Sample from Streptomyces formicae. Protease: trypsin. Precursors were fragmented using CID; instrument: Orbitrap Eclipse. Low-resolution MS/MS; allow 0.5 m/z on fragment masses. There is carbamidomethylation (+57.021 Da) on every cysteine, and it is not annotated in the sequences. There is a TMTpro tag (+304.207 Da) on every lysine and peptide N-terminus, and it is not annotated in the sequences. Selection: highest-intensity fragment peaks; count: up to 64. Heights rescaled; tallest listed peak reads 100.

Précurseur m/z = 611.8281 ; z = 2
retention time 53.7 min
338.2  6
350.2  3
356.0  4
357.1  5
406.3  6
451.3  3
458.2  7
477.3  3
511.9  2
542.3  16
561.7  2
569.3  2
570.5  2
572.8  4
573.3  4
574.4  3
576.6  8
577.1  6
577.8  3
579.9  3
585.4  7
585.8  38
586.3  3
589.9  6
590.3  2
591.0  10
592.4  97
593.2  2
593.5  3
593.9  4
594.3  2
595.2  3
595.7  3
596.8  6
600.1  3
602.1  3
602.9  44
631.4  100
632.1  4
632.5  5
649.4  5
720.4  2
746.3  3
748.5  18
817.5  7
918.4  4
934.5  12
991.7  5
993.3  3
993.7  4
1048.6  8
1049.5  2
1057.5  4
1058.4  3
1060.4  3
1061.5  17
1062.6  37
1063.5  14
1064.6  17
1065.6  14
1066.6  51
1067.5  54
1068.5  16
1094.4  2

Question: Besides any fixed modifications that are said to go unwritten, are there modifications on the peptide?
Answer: No reportable modification.

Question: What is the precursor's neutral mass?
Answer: By the relation M = (m/z − 1.00728) × 2, M is 1221.642 Da.

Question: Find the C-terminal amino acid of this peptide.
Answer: Arginine [R].

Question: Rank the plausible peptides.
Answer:
#1 TADGVWGGR: very high, 99%

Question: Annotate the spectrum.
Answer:
631.4: y6+
817.5: y8+ +AD
406.3: b1+ +T
477.3: b2+ +A
592.4: b3+ +D
649.4: b4+ +G
748.5: b5+ +V
934.5: b6+ +W
1048.6: b8+ +GG
458.2: y4-NH3+
602.9: precursor-H2O++
593.2: b3+ isotope
1049.5: b8+ isotope